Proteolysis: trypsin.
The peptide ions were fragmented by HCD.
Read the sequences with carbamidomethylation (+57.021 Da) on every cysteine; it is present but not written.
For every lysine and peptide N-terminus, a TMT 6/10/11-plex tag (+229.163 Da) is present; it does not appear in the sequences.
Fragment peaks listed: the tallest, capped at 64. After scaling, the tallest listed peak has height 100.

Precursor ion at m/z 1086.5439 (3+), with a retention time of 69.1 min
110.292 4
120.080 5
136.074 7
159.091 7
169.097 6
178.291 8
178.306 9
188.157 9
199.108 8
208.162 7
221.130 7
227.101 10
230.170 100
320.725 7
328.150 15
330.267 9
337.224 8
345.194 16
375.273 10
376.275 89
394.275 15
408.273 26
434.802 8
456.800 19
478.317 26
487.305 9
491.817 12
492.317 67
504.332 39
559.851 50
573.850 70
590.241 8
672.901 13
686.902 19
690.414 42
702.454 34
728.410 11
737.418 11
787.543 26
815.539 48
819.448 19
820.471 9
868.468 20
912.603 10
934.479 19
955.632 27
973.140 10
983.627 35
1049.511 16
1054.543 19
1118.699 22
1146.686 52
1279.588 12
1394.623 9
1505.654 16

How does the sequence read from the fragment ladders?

With a charge of 3+, the precursor at m/z 1086.5439 amounts to 3256.610 Da as a neutral molecule.

The y ions, taken from the C-terminus, build up from water plus a proton (19.018):
y1 376.275: +357.257 = K(+229.16)
y2 504.332: +128.057 = Q
y3 690.414: +186.082 = W
y4 819.448: +129.034 = E
y5 934.479: +115.031 = D
y6 1049.511: +115.032 = D
y8 1279.588: +230.077 = a gap (could be E + T, in either order)
y9 1394.623: +115.035 = D
Spacing between the final y ion and MH+: 1862.99 = an unread stretch

The b ladder begins at 1.007 (a proton) and is read from the N-terminus:
b1 345.194: +344.187 = D with the terminal +229.16
b2 702.454: +357.260 = K(+229.16)
b3 815.539: +113.085 = L/I
b4 912.603: +97.064 = P
b5 983.627: +71.024 = A
b6 1146.686: +163.059 = Y

b 1146.686 plus y 1394.623 differs from the neutral mass plus two protons by 717.32 = an unread stretch

Reading, N- to C-terminus: DKLPAY[gap 717.32]D[gap 230.077]DDEWQK (unresolved stretches are given as masses). Any L could be I.

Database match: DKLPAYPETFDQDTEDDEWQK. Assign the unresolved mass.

The gap of 717.32 is PETFDQ, calculated 717.297.
The gap of 230.077 is TE, calculated 230.090.
Whole peptide: calculated 3256.602 Da, measured 3256.610.

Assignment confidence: 99%
Peak labels: whole tag at 230.170, y_1 at 376.275, b_6^2+ at 573.850, b_5^2+ at 492.317, b_6 at 1146.686, b_3 at 815.539, y_3 at 690.414, y_2 at 504.332, b_5 at 983.627, b_2 at 702.454, a_5 at 955.632, a_3 at 787.543, b_3^2+ at 408.273, a_6 at 1118.699, b_11^2+ at 868.468, b_8^2+ at 686.902, y_4 at 819.448, y_5 at 934.479, b_4^2+ at 456.800, y_6 at 1049.511, b_1 at 345.194, y_10-17 at 1505.654, int(PET) at 328.150, y_8 at 1279.588, b_9^2+ at 737.418, b_9-18^2+ at 728.410, int(PE) at 227.101, b_4 at 912.603, y_9 at 1394.623, y_2-17 at 487.305, int(PETFD) at 590.241, int(PE-28) at 199.108, immonium W at 159.091, immonium Y at 136.074, int(PA) at 169.097, immonium F at 120.080